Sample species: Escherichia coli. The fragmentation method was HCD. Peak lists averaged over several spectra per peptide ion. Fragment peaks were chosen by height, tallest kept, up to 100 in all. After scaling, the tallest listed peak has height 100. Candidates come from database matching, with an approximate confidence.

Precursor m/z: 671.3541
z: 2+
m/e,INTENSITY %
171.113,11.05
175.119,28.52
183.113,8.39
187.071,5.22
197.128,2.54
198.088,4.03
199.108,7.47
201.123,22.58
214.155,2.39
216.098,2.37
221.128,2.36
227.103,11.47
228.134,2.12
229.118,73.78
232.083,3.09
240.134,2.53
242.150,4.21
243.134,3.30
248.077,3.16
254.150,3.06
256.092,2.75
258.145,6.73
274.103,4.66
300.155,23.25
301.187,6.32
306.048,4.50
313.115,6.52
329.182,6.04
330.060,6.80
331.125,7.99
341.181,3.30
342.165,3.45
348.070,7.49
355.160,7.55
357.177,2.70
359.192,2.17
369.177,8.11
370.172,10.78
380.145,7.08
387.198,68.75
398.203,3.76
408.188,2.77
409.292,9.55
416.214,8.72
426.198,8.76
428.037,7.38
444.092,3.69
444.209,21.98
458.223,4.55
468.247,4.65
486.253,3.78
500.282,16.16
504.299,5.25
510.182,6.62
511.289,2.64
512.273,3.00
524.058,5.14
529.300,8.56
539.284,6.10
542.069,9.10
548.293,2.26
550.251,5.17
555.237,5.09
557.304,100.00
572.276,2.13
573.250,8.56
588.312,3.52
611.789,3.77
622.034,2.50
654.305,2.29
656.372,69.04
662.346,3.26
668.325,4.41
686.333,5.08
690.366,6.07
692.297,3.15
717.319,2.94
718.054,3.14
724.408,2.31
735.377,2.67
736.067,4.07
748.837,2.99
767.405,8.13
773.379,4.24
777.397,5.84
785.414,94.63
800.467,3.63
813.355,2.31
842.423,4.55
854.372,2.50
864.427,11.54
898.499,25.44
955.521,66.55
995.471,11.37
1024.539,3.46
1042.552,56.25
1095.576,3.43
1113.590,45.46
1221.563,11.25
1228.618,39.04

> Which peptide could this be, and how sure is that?
IDASGLEVGLPDR
Match probability: 99%

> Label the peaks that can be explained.
175.119 y1 | 500.282 y4 | 656.372 y6 | 898.499 y8 | 1042.552 y10 | 1113.590 y11 | 1228.618 y12 | 229.118 b2 | 300.155 b3 | 444.209 b5 | 686.333 b7 | 842.423 b9 | 370.172 y3-NH3 | 1024.539 y10-H2O | 1095.576 y11-H2O | 548.293 y11-H2O++ | 369.177 b4-H2O | 426.198 b5-H2O | 539.284 b6-H2O | 668.325 b7-H2O | 201.123 a2 | 416.214 a5 | 662.346 parent-H2O++ | 171.113 internal-GL | 187.071 internal-DA | 198.088 internal-ASG-H2O | 216.098 internal-ASG | 240.134 internal-SGL-H2O | 243.134 internal-LE | 256.092 internal-DAS-H2O | 258.145 internal-SGL | 274.103 internal-DAS | 329.182 internal-ASGL | 331.125 internal-DASG

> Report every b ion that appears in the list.
b2, b3, b5, b7 and b9.

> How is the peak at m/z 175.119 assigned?
You are looking at y1 at m/z 175.119, which corresponds to the last residue (R), charge 1+.